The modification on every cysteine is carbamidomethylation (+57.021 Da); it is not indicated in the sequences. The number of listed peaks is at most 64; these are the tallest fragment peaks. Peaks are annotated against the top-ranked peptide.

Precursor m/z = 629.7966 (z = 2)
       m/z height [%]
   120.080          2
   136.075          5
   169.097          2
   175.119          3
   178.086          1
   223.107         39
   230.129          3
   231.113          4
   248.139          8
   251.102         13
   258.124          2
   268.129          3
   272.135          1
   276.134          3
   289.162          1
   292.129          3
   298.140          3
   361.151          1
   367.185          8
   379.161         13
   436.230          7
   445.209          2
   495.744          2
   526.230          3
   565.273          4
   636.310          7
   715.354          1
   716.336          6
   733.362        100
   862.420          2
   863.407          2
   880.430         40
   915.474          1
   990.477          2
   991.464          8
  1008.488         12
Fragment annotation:
- y1, 175.119
- y2, 289.162
- y3, 436.230
- y4, 565.273
- y5, 636.310
- y6, 733.362
- y6++, 367.185
- y7, 880.430
- y8, 1008.488
- b2, 251.102
- b3, 379.161
- b4, 526.230
- y2-NH3, 272.135
- y6-H2O, 715.354
- y6-NH3, 716.336
- y7-H2O, 862.420
- y7-NH3, 863.407
- y8-H2O, 990.477
- y8-NH3, 991.464
- y8-H2O++, 495.744
- b3-H2O, 361.151
- a2, 223.107
- int(PA), 169.097
- int(QF-CO), 248.139
- int(QF), 276.134
- int(YQ), 292.129
- int(PAE), 298.140
- int(FPAE), 445.209
- Imm-F, 120.080
- Imm-Y, 136.075
Best match: SYQFPAEFNR
ID confidence: 0.99
Modified residues: none | Monoisotopic mass: 1257.5778 Da | Precursor error: +0.6 ppm | Bond coverage: 8 of 9 | Protein: Hypothetical lipoprotein (Fjoh_3314, A5FEP1) | Neutral mass: 1257.579 Da | Residues the ladder does not order: S1-Y2

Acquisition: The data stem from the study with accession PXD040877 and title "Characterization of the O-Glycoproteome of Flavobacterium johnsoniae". The sample was obtained from Flavobacterium johnsoniae UW101. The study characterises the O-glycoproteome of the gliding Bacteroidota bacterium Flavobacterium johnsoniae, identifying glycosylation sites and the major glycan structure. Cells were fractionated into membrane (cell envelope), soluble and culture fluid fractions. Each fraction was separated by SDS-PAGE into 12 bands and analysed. Conditions of this sample: strain: UW101; extract: SDS-PAGE gel bands, trypsin digest. The protein sample was treated with trypsin for digestion. Instrument | Orbitrap Fusion Lumos.